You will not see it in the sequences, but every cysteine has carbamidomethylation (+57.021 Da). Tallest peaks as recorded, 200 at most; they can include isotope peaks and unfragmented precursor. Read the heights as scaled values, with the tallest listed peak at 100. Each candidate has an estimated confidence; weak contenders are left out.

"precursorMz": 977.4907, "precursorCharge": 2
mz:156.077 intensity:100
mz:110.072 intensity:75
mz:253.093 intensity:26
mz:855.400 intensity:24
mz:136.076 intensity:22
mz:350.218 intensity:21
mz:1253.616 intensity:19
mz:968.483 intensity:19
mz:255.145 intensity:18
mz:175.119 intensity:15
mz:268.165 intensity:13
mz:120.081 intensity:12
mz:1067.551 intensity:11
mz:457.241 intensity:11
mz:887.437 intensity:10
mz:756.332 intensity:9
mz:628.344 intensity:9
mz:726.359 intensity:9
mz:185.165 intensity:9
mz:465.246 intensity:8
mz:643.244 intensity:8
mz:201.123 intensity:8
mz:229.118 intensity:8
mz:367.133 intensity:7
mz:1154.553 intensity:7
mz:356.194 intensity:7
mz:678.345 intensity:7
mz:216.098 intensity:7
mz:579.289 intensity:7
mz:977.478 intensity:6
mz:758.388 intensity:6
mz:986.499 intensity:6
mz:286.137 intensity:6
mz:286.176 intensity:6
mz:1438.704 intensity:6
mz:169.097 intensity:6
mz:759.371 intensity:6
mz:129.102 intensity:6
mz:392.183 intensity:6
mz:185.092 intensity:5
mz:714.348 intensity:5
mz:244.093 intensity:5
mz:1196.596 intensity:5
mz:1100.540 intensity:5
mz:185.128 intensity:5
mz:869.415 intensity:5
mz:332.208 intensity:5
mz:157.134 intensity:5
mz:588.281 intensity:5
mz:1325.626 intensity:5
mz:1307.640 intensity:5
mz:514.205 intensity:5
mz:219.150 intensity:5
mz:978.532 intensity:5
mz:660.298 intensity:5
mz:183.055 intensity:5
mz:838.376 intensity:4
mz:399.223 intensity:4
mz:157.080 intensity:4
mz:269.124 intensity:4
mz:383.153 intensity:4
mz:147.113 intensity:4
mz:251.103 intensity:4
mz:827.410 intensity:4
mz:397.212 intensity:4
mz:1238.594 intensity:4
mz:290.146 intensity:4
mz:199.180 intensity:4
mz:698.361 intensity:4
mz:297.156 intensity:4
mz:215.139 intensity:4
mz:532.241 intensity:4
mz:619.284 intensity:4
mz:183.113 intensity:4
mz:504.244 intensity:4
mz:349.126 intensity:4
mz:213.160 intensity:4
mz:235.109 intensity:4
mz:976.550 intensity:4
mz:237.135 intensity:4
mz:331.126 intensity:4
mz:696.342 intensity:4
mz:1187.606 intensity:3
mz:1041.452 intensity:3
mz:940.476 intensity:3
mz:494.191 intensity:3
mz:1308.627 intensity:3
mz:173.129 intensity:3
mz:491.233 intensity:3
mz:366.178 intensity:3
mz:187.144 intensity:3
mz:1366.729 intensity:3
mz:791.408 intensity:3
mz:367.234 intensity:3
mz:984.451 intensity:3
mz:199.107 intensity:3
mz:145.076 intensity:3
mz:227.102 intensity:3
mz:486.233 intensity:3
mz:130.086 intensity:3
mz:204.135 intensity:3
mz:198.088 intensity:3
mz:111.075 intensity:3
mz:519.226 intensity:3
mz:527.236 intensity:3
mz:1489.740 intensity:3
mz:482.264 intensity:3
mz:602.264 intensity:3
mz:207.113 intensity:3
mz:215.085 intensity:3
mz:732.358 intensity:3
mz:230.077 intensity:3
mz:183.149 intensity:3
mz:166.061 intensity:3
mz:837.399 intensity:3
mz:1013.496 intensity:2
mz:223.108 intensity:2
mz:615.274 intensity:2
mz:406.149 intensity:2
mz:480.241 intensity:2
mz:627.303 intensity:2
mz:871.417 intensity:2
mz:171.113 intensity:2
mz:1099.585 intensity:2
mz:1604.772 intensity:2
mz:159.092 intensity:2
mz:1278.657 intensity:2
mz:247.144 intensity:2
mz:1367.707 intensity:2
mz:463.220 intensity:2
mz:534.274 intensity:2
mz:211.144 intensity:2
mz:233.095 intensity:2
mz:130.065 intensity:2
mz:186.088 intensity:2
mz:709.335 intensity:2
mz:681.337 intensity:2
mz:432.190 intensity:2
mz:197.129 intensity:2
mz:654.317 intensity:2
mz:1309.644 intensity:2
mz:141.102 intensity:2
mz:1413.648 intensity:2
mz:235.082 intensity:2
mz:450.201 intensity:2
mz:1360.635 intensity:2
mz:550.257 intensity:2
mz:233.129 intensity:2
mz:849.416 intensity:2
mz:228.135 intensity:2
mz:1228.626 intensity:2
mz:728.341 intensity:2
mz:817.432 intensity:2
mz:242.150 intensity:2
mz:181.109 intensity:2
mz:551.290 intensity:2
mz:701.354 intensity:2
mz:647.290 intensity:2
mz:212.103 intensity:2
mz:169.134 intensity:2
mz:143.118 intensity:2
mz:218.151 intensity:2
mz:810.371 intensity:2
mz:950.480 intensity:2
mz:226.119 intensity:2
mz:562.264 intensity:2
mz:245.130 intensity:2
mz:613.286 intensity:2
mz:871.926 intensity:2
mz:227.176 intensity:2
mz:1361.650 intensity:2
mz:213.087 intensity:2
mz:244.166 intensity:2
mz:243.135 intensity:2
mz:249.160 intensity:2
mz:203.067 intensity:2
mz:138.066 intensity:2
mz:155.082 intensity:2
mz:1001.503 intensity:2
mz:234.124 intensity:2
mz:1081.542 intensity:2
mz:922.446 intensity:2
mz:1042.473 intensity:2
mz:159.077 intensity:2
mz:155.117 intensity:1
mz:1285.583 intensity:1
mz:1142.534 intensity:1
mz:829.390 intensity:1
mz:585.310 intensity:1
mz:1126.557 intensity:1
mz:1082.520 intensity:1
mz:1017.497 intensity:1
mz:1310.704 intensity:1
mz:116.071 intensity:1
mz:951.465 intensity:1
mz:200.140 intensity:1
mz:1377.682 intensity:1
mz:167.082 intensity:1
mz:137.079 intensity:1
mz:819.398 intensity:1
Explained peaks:
m/z 156.077: y1 +H
m/z 255.145: y2 +V
m/z 356.194: y3 +T
m/z 457.241: y4 +T
m/z 588.281: y5 +M
m/z 758.388: y7 +GL
m/z 887.437: y8 +E
m/z 986.499: y9 +V
m/z 1099.585: y10 +I
m/z 1228.626: y11 +E
m/z 1489.740: y13 +NF
m/z 1604.772: y14 +D
m/z 871.417: y15^2 +H
m/z 213.160: b2 +VI
m/z 350.218: b3 +H
m/z 465.246: b4 +D
m/z 579.289: b5 +N
m/z 726.359: b6 +F
m/z 855.400: b7 +E
m/z 968.483: b8 +I
m/z 1067.551: b9 +V
m/z 1196.596: b10 +E
m/z 1253.616: b11 +G
m/z 138.066: y1-H2O
m/z 237.135: y2-H2O
m/z 869.415: y8-H2O
m/z 332.208: b3-H2O
m/z 562.264: b5-NH3
m/z 709.335: b6-NH3
m/z 838.376: b7-NH3
m/z 950.480: b8-H2O
m/z 951.465: b8-NH3
m/z 185.165: a2
m/z 698.361: a6
m/z 827.410: a7
m/z 143.118: int GL-CO
m/z 171.113: int GL
m/z 173.129: int TV-CO
m/z 183.113: int TV-H2O
m/z 201.123: int TV
m/z 215.085: int MT-H2O
m/z 215.139: int EI-CO
m/z 229.118: int VE
m/z 230.077: int DN
m/z 233.095: int MT
m/z 243.135: int EI
m/z 245.130: int LM
m/z 253.093: int HD
m/z 286.137: int VEG
m/z 366.178: int IHD
m/z 367.133: int HDN
m/z 399.223: int IVEG
m/z 504.244: int NFEI
m/z 514.205: int HDNF
m/z 110.072: imm. H
m/z 120.081: imm. F
m/z 111.075: imm. H M+1
m/z 157.080: y1 M+1
m/z 871.926: y15^2 M+1
Proposed sequence: VIHDNFEIVEGLMTTVH
How sure: high
PTMs: none; Molecular formula: C87H136N22O27S; Mass error: +0.1 ppm; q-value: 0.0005; Observed mass: 1952.967 Da; Order not fixed by the main ion series: V1-I2

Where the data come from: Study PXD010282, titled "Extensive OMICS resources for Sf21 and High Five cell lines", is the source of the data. Species in the dataset: Spodoptera frugiperda and Trichoplusia ni. Experimental condition: strain: Sf21; material: cells; extract: tryptic peptides, high pH reversed-phase prefractionated; method: MaxQuant Andromeda peak list, HCD FTMS. Peptides were produced with trypsin as the protease. These are deconvoluted peaks, so an ion of higher charge, the precursor included, can appear at its 1+ m/z.